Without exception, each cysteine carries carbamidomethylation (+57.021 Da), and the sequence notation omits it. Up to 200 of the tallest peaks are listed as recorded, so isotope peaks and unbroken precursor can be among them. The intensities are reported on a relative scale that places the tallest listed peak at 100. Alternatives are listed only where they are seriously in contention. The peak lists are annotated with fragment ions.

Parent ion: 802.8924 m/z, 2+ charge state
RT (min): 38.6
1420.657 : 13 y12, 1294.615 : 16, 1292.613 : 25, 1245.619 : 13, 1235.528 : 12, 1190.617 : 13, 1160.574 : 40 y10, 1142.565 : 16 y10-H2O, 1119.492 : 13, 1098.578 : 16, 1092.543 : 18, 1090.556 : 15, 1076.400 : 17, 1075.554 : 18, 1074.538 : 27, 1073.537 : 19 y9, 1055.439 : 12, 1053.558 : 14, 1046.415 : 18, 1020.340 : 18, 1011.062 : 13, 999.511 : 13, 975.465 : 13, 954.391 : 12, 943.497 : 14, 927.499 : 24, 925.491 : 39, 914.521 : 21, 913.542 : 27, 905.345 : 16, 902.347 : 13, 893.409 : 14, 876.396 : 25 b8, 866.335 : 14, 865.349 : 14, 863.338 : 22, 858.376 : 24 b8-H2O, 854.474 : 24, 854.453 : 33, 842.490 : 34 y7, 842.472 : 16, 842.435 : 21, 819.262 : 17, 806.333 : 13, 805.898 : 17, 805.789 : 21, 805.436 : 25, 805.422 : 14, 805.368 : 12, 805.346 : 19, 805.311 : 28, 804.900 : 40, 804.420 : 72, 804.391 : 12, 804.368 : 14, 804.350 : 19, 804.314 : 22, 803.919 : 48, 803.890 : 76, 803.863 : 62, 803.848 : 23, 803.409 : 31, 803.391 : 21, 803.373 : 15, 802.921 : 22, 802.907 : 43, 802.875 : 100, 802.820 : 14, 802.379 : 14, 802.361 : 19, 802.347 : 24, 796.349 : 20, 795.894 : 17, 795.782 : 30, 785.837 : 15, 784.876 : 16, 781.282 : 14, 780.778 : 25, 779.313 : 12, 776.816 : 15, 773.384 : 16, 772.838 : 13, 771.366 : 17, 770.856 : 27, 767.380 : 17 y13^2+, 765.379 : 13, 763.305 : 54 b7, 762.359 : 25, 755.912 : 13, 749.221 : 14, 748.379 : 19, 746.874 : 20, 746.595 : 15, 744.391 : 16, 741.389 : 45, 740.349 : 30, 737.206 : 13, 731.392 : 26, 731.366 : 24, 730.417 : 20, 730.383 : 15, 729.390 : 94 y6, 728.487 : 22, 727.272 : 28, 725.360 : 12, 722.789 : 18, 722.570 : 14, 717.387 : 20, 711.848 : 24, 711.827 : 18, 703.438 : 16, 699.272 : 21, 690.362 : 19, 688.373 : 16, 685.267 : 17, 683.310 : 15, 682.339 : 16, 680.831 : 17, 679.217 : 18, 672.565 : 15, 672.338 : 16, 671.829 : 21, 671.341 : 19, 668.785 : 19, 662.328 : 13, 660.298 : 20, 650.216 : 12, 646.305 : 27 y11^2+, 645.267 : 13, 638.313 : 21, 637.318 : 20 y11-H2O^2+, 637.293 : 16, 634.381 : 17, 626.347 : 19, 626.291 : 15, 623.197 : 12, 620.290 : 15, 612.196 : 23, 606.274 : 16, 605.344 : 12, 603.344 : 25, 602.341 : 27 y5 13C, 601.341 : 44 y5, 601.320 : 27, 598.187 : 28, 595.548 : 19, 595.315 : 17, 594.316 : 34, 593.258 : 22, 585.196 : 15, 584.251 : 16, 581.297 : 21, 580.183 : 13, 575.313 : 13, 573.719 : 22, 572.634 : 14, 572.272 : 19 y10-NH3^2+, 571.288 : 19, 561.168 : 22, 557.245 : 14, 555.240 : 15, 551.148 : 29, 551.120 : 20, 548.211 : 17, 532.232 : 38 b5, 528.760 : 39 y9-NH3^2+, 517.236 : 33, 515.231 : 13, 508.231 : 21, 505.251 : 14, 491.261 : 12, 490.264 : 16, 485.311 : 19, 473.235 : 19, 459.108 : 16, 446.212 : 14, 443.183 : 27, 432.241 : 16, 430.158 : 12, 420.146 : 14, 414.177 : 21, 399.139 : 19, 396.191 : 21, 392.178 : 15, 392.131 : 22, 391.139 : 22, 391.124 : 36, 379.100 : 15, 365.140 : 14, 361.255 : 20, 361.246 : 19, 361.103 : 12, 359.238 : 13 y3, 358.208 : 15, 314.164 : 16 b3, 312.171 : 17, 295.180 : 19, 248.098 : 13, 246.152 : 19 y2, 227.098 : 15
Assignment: ALEMSCAIQNQLAR [99%]
Monoisotopic mass: 1603.7810 Da | Precursor mass error: -6.7 ppm | Explained intensity: 14% | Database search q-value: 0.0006 | Order taken from the database: C6-A7, N10-Q11, A13-R14
Probable second peptide in the scan: DM(ox)QCQALFGYQVK (2+, m/z 802.36): b3 391.12, y5 594.32, y6 741.39, y7 854.47, y9 1053.56

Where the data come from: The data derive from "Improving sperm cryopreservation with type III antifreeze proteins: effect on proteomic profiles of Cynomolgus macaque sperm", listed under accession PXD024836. Sample conditions: organism: Macaca fascicularis; material: sperm. Proteins were proteolysed with trypsin. These spectra were measured on timsTOF Pro.